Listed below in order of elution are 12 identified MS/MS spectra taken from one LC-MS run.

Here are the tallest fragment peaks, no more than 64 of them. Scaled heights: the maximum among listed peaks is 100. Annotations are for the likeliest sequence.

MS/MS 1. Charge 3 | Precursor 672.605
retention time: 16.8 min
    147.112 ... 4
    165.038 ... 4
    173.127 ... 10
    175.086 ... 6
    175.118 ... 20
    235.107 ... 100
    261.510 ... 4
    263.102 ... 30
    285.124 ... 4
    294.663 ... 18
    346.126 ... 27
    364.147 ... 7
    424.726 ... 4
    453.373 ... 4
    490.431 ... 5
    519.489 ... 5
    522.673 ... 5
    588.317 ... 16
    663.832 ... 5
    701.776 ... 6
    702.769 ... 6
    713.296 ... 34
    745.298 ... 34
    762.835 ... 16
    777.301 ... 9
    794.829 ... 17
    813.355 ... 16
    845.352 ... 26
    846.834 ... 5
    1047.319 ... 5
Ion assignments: 175.118 is y1; 588.317 is y4; 294.663 is y4²⁺; 777.301 is y12²⁺; 263.102 is b2; 364.147 is b3; 745.298 is y12-CH4SO²⁺; 235.107 is a2
ID: DFTVSC[+57.0215]M[+15.9949]HGDM[+15.9949]DQRER (fairly high)

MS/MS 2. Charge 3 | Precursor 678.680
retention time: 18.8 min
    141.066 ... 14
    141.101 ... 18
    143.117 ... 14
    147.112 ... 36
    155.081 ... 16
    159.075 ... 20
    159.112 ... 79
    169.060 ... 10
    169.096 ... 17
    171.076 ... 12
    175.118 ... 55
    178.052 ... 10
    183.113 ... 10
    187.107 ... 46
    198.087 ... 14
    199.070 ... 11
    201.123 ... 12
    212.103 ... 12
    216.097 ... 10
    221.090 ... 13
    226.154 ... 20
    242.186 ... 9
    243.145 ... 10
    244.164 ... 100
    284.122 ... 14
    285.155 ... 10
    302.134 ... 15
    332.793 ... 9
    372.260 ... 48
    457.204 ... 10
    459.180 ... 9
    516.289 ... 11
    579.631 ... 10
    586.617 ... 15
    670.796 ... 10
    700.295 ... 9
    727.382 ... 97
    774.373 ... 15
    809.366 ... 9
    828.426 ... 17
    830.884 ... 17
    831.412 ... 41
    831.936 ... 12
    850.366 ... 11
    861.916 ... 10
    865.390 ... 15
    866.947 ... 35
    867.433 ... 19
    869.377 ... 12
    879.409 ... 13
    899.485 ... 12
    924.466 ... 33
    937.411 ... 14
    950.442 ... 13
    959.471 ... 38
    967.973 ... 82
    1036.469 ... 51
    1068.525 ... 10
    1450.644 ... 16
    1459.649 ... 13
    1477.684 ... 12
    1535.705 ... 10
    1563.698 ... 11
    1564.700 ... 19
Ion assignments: 147.112 is y1; 244.164 is y2; 372.260 is y3; 899.485 is y8; 866.947 is y15²⁺; 924.466 is y16²⁺; 967.973 is y17²⁺; 187.107 is b2; 302.134 is b3; 1036.469 is b9; 226.154 is y2-H2O; 959.471 is y17-NH3²⁺; 169.096 is b2-H2O; 284.122 is b3-H2O; 159.112 is a2; 198.087 is internal-TN-H2O; 216.097 is internal-TN; 242.186 is internal-IK; 285.155 is internal-NGI; 457.204 is internal-VENN
ID: VSDATNRYEVENNGIKPK (fairly high)

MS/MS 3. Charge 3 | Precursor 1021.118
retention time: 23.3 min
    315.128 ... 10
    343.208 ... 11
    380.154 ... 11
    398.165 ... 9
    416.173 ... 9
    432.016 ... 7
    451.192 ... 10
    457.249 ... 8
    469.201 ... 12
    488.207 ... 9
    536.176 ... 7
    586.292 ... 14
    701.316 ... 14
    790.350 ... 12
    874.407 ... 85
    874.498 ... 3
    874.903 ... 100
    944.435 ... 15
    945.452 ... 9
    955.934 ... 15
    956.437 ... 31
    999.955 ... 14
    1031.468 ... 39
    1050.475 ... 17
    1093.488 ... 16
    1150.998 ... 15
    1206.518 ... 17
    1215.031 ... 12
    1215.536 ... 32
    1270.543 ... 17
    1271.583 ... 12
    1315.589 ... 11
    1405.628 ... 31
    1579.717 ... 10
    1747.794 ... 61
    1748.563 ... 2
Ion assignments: 343.208 is y3; 457.249 is y4; 586.292 is y5; 701.316 is y6; 944.435 is y8; 1031.468 is y9; 1405.628 is y13; 1579.717 is y15; 790.350 is y15²⁺; 1747.794 is y17; 874.407 is y17²⁺; 955.934 is y18²⁺; 1093.488 is y21²⁺; 1150.998 is y22²⁺; 1215.031 is y23²⁺; 1206.518 is y23-NH3²⁺; 1270.543 is y24-NH3²⁺; 315.128 is b4-H2O; 416.173 is b5-H2O; 874.903 is y17²⁺ 13C; 956.437 is y18²⁺ 13C; 1215.536 is y23²⁺ 13C
ID: SGSTTAQQDSTSYPASSSSSISKDDENPAR (fairly high)

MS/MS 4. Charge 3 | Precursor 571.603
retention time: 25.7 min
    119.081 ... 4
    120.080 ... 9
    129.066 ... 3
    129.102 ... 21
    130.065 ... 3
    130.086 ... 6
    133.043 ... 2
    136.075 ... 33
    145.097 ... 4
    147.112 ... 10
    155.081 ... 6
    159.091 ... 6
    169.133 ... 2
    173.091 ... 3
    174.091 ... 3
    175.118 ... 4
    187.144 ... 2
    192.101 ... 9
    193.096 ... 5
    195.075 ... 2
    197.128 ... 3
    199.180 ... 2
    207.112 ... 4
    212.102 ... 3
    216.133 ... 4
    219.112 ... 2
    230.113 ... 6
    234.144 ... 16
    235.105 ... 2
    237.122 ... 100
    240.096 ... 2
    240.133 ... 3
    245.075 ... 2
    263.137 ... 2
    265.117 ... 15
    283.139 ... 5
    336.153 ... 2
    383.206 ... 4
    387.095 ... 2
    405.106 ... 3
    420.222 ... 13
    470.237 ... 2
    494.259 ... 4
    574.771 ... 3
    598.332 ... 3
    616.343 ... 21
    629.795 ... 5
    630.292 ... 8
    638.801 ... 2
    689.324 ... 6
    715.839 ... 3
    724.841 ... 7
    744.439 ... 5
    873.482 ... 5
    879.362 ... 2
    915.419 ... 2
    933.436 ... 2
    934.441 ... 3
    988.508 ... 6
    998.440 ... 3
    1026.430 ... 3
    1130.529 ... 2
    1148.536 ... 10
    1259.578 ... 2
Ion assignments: 147.112 is y1; 234.144 is y2; 420.222 is y3; 616.343 is y5; 744.439 is y6; 873.482 is y7; 988.508 is y8; 1148.536 is y9; 574.771 is y9²⁺; 638.801 is y10²⁺; 689.324 is y11²⁺; 724.841 is y12²⁺; 265.117 is b2; 336.153 is b3; 129.102 is y1-H2O; 130.086 is y1-NH3; 216.133 is y2-H2O; 598.332 is y5-H2O; 1130.529 is y9-H2O; 1259.578 is y10-NH3; 629.795 is y10-H2O²⁺; 630.292 is y10-NH3²⁺; 715.839 is y12-H2O²⁺; 237.122 is a2; 145.097 is internal-AT-CO; 155.081 is internal-AT-H2O; 169.133 is internal-PV-CO; 173.091 is internal-AT; 197.128 is internal-PV; 207.112 is internal-YA-CO; 212.102 is internal-TQ-H2O; 230.113 is internal-TQ; 235.105 is internal-YA; 245.075 is internal-DE; 383.206 is internal-PVW; 387.095 is internal-C[+57.0215]DE-H2O; 405.106 is internal-C[+57.0215]DE; 470.237 is internal-PVWS; 133.043 is imm. C(cam); 136.075 is imm. Y; 159.091 is imm. W
ID: TYATQC[+57.0215]DEKPVWSK (high)

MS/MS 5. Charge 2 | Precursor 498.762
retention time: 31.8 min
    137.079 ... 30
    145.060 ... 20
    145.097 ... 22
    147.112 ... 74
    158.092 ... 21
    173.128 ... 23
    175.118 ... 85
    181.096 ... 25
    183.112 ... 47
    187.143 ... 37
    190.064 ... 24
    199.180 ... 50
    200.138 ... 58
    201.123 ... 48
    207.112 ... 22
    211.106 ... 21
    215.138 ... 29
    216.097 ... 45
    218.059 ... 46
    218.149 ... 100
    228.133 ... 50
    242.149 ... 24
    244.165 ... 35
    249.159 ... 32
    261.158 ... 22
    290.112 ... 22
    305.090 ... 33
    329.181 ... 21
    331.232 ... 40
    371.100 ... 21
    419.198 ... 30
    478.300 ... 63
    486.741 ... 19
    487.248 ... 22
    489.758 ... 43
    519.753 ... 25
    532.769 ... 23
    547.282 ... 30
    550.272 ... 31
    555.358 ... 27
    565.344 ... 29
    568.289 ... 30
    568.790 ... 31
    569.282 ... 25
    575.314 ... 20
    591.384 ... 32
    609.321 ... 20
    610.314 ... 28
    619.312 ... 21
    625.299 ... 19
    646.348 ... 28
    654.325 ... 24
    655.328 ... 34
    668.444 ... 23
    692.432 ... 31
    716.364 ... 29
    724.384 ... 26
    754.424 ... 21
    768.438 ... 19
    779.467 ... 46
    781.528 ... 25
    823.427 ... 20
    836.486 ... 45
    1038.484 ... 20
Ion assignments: 147.112 is y1; 218.149 is y2; 331.232 is y3; 478.300 is y4; 591.384 is y5; 692.432 is y6; 779.467 is y7; 836.486 is y8; 218.059 is b2; 305.090 is b3; 200.138 is y2-H2O; 201.123 is y2-NH3; 190.064 is a2; 489.758 is prec-H2O²⁺
ID: C[+57.0215]GSTIFIAK (high)

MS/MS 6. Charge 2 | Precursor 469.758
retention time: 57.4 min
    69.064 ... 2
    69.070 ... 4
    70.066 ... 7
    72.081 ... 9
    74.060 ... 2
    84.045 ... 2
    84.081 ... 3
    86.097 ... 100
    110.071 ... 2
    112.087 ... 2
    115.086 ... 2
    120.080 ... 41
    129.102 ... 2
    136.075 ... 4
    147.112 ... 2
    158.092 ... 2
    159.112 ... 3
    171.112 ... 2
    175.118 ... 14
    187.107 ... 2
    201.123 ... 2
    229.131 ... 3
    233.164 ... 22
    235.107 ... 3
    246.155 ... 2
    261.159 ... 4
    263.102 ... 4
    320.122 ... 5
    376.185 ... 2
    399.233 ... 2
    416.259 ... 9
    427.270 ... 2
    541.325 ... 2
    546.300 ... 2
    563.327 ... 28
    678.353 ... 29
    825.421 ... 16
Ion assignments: 175.118 is y1; 246.155 is y2; 416.259 is y4; 563.327 is y5; 678.353 is y6; 825.421 is y7; 261.159 is b2; 376.185 is b3; 158.092 is y1-NH3; 229.131 is y2-NH3; 399.233 is y4-NH3; 546.300 is y5-NH3; 233.164 is a2; 171.112 is internal-GL; 235.107 is internal-FD-CO; 263.102 is internal-FD; 320.122 is internal-DFG; 86.097 is imm. L/I; 112.087 is imm. R-NH3; 120.080 is imm. F
ID: IFDFGLAR (fairly high); LFDFGLAR (very low)
Leucine and isoleucine cannot be told apart here.

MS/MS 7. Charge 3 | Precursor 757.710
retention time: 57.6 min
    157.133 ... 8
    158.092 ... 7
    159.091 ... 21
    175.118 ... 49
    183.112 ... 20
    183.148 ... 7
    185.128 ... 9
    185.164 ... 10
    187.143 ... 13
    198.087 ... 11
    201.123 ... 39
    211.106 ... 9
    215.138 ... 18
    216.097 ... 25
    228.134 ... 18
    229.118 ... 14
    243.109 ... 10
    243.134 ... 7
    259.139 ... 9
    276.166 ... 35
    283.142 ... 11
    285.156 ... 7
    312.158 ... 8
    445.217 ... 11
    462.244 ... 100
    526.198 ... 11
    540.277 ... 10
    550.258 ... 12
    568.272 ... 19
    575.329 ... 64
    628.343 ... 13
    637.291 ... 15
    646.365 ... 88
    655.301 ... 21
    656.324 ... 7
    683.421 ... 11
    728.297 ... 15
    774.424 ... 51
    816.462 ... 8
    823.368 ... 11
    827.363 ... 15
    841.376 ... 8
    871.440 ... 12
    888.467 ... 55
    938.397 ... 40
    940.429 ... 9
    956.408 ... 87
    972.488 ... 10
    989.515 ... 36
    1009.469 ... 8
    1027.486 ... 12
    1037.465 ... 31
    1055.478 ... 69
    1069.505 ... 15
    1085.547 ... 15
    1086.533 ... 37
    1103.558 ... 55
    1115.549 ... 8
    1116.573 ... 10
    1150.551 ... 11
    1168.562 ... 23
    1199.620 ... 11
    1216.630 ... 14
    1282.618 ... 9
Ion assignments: 175.118 is y1; 276.166 is y2; 462.244 is y3; 575.329 is y4; 646.365 is y5; 774.424 is y6; 888.467 is y7; 989.515 is y8; 1103.558 is y9; 1216.630 is y10; 229.118 is b2; 568.272 is b5; 655.301 is b6; 841.376 is b7; 956.408 is b8; 1055.478 is b9; 1168.562 is b10; 158.092 is y1-NH3; 259.139 is y2-NH3; 445.217 is y3-NH3; 871.440 is y7-NH3; 972.488 is y8-NH3; 1085.547 is y9-H2O; 1086.533 is y9-NH3; 1199.620 is y10-NH3; 211.106 is b2-H2O; 312.158 is b3-H2O; 550.258 is b5-H2O; 637.291 is b6-H2O; 823.368 is b7-H2O; 938.397 is b8-H2O; 1037.465 is b9-H2O; 1150.551 is b10-H2O; 201.123 is a2; 540.277 is a5; 1027.486 is a9; 157.133 is internal-AI-CO; 185.128 is internal-AI; 198.087 is internal-NT-H2O; 216.097 is internal-NT; 228.134 is internal-LN; 243.109 is internal-NQ; 159.091 is imm. W
ID: EVTTHSWDVLNTNQAIWTR (high)

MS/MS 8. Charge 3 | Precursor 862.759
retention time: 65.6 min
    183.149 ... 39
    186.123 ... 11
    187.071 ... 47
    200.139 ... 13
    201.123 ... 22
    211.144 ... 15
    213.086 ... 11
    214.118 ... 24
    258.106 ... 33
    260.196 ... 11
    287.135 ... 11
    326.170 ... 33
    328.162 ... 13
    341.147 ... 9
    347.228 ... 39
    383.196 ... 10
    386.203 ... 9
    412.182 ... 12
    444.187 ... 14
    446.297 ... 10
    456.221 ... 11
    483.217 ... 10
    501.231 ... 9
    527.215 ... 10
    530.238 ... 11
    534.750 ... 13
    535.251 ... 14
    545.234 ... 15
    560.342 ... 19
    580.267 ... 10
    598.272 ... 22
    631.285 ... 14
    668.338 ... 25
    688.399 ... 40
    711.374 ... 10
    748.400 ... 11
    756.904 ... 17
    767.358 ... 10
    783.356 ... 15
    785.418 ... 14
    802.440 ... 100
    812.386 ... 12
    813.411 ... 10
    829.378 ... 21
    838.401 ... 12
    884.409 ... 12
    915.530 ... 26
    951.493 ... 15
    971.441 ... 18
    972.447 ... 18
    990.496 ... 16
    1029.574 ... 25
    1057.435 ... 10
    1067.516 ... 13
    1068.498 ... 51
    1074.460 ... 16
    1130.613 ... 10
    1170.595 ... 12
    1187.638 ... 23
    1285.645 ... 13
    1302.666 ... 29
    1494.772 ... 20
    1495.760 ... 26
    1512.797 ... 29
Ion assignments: 260.196 is y2; 347.228 is y3; 446.297 is y4; 560.342 is y5; 688.399 is y7; 802.440 is y8; 915.530 is y9; 1029.574 is y10; 1130.613 is y11; 1187.638 is y12; 1302.666 is y13; 1512.797 is y15; 756.904 is y15²⁺; 187.071 is b2; 258.106 is b3; 444.187 is b4; 545.234 is b5; 829.378 is b8; 1074.460 is b10; 785.418 is y8-NH3; 1285.645 is y13-NH3; 1495.760 is y15-NH3; 813.411 is y16-H2O²⁺; 1057.435 is b10-NH3; 183.149 is internal-PI-CO; 186.123 is internal-NV-CO; 211.144 is internal-PI; 214.118 is internal-NV; 287.135 is internal-TAN; 326.170 is internal-PID; 328.162 is internal-NVN; 386.203 is internal-TANV
ID: DAAWTANVNMPIDGTNINGANVSIK (high)
Likely interfering peptide: TVVTDHNAIDLDQAKIEDLLATPSTDTFSSAR, charge 4, m/z 861.94; its peaks: 201.123 is b2; 668.338 is y6; 838.401 is b8; 884.409 is y8; 951.493 is b9; 971.441 is y9; 1068.498 is y10

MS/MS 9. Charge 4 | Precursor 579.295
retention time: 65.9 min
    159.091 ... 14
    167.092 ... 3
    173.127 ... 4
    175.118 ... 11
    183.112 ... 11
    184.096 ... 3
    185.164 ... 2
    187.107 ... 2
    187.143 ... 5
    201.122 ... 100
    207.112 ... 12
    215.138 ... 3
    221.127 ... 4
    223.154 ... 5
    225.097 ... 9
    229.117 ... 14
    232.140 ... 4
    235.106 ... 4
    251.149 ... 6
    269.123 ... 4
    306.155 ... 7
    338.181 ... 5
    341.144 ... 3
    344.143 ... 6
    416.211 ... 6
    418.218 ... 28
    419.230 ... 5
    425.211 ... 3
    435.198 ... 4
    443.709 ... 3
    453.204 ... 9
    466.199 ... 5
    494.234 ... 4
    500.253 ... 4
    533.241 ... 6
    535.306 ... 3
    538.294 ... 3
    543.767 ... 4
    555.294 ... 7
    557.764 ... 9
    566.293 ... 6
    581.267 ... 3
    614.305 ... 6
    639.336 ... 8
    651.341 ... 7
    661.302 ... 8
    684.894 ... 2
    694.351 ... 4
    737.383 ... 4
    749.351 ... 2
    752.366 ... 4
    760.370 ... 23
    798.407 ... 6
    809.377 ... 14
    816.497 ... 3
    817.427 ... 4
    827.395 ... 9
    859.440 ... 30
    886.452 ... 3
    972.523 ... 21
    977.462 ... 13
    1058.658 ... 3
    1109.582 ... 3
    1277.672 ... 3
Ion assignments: 175.118 is y1; 232.140 is y2; 418.218 is y3; 533.241 is y4; 661.302 is y5; 760.370 is y6; 859.440 is y7; 972.523 is y8; 1109.582 is y9; 555.294 is y9²⁺; 1277.672 is y11; 639.336 is y11²⁺; 817.427 is y14²⁺; 229.117 is b2; 344.143 is b3; 752.366 is y13-NH3²⁺; 201.122 is a2; 223.154 is internal-HI-CO; 225.097 is internal-SH; 251.149 is internal-HI; 306.155 is internal-PAH; 338.181 is internal-LSH; 341.144 is internal-QDP; 453.204 is internal-DLSH; 494.234 is internal-HIQD; 159.091 is imm. W
ID: DLDLSHIQDPAHLVVQDWGR (high)

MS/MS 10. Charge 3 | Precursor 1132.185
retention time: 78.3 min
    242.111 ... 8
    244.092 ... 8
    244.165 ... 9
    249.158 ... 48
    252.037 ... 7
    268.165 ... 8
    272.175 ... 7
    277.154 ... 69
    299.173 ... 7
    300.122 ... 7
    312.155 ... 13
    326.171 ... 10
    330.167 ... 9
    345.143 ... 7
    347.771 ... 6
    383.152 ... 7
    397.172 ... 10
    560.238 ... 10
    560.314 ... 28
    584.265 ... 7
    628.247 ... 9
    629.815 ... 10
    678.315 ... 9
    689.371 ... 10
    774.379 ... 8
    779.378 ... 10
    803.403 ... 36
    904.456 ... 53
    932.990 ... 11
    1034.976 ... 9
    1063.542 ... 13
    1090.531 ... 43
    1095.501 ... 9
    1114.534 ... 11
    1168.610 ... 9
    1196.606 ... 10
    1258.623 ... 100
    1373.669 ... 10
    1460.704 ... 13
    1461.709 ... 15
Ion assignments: 560.314 is y4; 689.371 is y5; 803.403 is y6; 904.456 is y7; 1090.531 is y8; 1258.623 is y10; 629.815 is y10²⁺; 1373.669 is y11; 1460.704 is y12; 277.154 is b2; 678.315 is y11-H2O²⁺; 249.158 is a2; 244.092 is internal-NE; 345.143 is internal-TNE; 397.172 is internal-PDPS; 1461.709 is y12 13C
ID: LYVSEPDPSWFGNGPNSSSDPAWTNENWLK (fairly high)

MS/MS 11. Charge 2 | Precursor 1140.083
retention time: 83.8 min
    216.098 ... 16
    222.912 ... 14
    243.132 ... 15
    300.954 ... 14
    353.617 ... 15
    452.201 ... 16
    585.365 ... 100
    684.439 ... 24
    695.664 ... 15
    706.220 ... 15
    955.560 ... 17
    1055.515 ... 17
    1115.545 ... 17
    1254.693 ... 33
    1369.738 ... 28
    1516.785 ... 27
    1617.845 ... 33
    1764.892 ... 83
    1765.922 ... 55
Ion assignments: 585.365 is y5; 684.439 is y6; 955.560 is y9; 1254.693 is y12; 1369.738 is y13; 1516.785 is y14; 1617.845 is y15; 1764.892 is y16; 216.098 is internal-SQ; 243.132 is internal-LE
ID: EASQVFTFDGLEGDVVPSLLR (fairly high)

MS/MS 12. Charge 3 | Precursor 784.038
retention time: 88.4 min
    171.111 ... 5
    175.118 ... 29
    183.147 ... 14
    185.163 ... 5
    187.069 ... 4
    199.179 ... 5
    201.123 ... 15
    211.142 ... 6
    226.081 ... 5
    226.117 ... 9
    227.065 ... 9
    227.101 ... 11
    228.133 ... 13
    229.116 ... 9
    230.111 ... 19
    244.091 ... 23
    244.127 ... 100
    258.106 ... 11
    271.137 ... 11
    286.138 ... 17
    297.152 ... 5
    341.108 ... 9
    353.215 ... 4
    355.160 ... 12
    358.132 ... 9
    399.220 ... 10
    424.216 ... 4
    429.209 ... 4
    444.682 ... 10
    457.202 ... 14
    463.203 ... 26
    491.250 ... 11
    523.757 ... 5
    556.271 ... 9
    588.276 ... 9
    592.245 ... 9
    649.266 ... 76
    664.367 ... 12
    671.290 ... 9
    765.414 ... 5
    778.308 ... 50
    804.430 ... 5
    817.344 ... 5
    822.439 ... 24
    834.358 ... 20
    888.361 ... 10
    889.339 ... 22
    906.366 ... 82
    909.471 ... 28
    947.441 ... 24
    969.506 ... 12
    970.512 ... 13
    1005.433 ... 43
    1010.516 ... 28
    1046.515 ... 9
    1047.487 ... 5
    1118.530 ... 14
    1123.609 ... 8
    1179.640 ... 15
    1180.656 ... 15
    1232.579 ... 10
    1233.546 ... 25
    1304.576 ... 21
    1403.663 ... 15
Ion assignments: 175.118 is y1; 463.203 is y3; 592.245 is y4; 649.266 is y5; 778.308 is y6; 906.366 is y7; 1005.433 is y8; 1118.530 is y9; 1233.546 is y10; 1304.576 is y11; 1403.663 is y12; 244.091 is b2; 358.132 is b4; 457.202 is b5; 556.271 is b6; 671.290 is b7; 834.358 is b8; 947.441 is b9; 1046.515 is b10; 1232.579 is b12; 888.361 is y7-H2O; 889.339 is y7-NH3; 444.682 is y7-H2O²⁺; 226.081 is b2-H2O; 227.065 is b2-NH3; 341.108 is b4-NH3; 817.344 is b8-NH3; 429.209 is a5; 171.111 is internal-VA; 187.069 is internal-AD; 201.123 is internal-DL-CO; 228.133 is internal-VQ; 229.116 is internal-DL; 230.111 is internal-QE-CO; 258.106 is internal-QE; 286.138 is internal-VAD; 399.220 is internal-IVAD; 491.250 is internal-VDYI
ID: DQGGVVDYIVADLVQEGEC[+57.0215]QR (high)

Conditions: The origin of the sample is Phaeodactylum tricornutum. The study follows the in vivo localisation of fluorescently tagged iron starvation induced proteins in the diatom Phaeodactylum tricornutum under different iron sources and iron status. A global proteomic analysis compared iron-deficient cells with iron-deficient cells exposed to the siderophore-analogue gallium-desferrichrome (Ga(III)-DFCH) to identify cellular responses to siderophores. Conditions of this sample: material: cells. The protein sample was treated with trypsin for digestion. The instrument in this experiment was Q Exactive Plus.